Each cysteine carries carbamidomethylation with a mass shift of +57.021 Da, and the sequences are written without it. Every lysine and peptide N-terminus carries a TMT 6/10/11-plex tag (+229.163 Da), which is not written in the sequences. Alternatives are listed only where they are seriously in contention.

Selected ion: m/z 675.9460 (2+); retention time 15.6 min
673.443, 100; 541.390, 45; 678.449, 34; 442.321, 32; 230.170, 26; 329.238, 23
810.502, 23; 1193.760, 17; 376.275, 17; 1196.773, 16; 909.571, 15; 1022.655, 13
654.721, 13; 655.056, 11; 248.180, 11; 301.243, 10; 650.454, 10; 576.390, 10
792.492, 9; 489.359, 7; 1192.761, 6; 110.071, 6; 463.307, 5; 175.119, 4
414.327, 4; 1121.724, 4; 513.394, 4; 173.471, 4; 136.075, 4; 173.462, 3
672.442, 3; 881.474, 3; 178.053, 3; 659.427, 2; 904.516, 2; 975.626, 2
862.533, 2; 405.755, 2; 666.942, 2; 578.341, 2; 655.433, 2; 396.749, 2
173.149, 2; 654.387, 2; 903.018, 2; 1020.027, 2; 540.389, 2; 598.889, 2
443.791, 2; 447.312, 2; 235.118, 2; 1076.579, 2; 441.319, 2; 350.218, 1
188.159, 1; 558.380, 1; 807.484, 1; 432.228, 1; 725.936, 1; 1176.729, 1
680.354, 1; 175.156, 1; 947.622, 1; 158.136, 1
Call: VIVHPSIK
Match probability: 0.99
PTMs: only the fixed ones
Molecular formula: C58[13C]8H113N13[15N]2O14
Monoisotopic mass: 1349.8801 Da
Mass error: -1.9 ppm
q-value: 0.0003
Species: Chaetomium thermophilum
Fragment assignments:
673.443, 100 <y4>; 541.390, 45 <b3>; 678.449, 34 <b4>; 442.321, 32 <b2>; 230.170, 26 <tag ion>; 329.238, 23 <b1>
810.502, 23 <y5>; 1193.760, 17 <unassigned>; 376.275, 17 <y1>; 1196.773, 16 <unassigned>; 909.571, 15 <y6>; 1022.655, 13 <y7>
654.721, 13 <unassigned>; 655.056, 11 <unassigned>; 248.180, 11 <unassigned>; 301.243, 10 <a1>; 650.454, 10 <a4>; 576.390, 10 <y3>
792.492, 9 <y5-H2O>; 489.359, 7 <y2>; 1192.761, 6 <unassigned>; 110.071, 6 <immonium H>; 463.307, 5 <unassigned>; 175.119, 4 <unassigned>
414.327, 4 <a2>; 1121.724, 4 <unassigned>; 513.394, 4 <a3>; 173.471, 4 <unassigned>; 136.075, 4 <unassigned>; 173.462, 3 <unassigned>
672.442, 3 <unassigned>; 881.474, 3 <unassigned>; 178.053, 3 <unassigned>; 659.427, 2 <unassigned>; 904.516, 2 <unassigned>; 975.626, 2 <b7>
862.533, 2 <b6>; 405.755, 2 <y5^2+>; 666.942, 2 <parent-H2O^2+>; 578.341, 2 <unassigned>; 655.433, 2 <y4-H2O>; 396.749, 2 <y5-H2O^2+>
173.149, 2 <unassigned>; 654.387, 2 <unassigned>; 903.018, 2 <unassigned>; 1020.027, 2 <unassigned>; 540.389, 2 <unassigned>; 598.889, 2 <unassigned>
443.791, 2 <unassigned>; 447.312, 2 <unassigned>; 235.118, 2 <internal HP>; 1076.579, 2 <unassigned>; 441.319, 2 <unassigned>; 350.218, 1 <internal IVH>
188.159, 1 <unassigned>; 558.380, 1 <y3-H2O>; 807.484, 1 <unassigned>; 432.228, 1 <unassigned>; 725.936, 1 <unassigned>; 1176.729, 1 <unassigned>
680.354, 1 <unassigned>; 175.156, 1 <unassigned>; 947.622, 1 <a7>; 158.136, 1 <unassigned>

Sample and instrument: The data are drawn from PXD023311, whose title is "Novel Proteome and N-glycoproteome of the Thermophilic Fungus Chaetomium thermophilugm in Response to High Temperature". The sample is from Thermochaetoides thermophila. The sample: strain: CGMCC 3.17990; material: mycelium; medium: CCM medium; time: 3 days growth; temperature: 30, 50 and 55 °C mixed in one TMT set; fraction: 8. Proteins were digested with trypsin. These are HCD spectra acquired on Q Exactive Plus.